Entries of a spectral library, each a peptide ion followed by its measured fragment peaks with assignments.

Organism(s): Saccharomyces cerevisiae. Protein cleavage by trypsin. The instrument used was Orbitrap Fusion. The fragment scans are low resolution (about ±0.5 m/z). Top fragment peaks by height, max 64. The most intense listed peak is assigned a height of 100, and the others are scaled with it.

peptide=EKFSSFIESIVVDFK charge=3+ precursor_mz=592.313
221.1/3%
240.1/3%
267.0/9%
281.1/3%
294.2/12% "y2+"
355.1/69%
371.1/6%
402.2/2%
404.4/3% "y7++"
409.2/21% "y3+"
410.1/4% "y3+ isotope"
411.3/6%
420.2/2% "b7++"
469.1/3%
476.1/6%
485.0/6%
508.3/37% "y4+"
509.3/8% "y4+ isotope"
510.3/7%
519.4/8% "b9-H2O++"
528.5/8% "b9++"
567.0/9%
571.5/8%
574.4/11%
575.8/35% "b10-H2O++"
580.6/8%
607.4/100% "y5+"
608.4/25% "y5+ isotope"
625.5/5%
634.5/10% "b11++"
635.4/2%
674.8/4%
684.0/7% "b12++"
708.4/7% "b6-H2O+"
711.4/7%
720.5/12% "y6+"
721.4/5% "y6+ isotope"
726.4/5% "b6+"
732.5/3%
741.5/8% "b13++"
753.0/3%
803.4/4%
807.5/18% "y7+"
808.5/8% "y7+ isotope"
815.2/2%
821.4/5% "b7-H2O+"
822.5/3%
839.5/6% "b7+"
840.4/3% "b7+ isotope"
868.5/2%
893.4/2%
911.5/2%
918.5/2% "y8-H2O+"
936.6/10% "y8+"
937.5/3% "y8+ isotope"
938.4/2%
950.6/2%
968.5/4% "b8+"
1020.6/2%
1037.5/3% "b9-H2O+"
1039.5/2%
1040.5/2%
1049.5/2% "y9+"
1055.6/3% "b9+"
Confidence: 99%